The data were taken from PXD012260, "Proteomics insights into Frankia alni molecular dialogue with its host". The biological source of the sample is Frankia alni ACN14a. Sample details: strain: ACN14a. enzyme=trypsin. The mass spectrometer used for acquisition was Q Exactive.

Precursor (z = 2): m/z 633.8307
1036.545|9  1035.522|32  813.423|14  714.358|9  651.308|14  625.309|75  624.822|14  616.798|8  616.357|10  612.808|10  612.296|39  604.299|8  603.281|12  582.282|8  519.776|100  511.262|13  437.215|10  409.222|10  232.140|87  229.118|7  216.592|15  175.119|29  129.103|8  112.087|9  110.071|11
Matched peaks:
y1	175.12
y2	232.14
y5	616.36
y9 2+	519.78
b2	229.12
b4	437.22
b6	651.31
b9	1035.52
y6-NH3	714.36
y7-NH3	813.42
y9-NH3 2+	511.26
a4	409.22
precursor-H2O 2+	624.82
precursor-NH3 2+	625.31
Imm-H	110.07
Imm-R-NH3	112.09
Peptide matches:
1. VEAHVDRVEGR (99%)
Modified residues: none
Elemental formula: C52H87N19O18
Calculated mass: 1265.6476 Da
Precursor mass error: -0.6 ppm
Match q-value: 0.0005
Precursor neutral mass: 1265.647 Da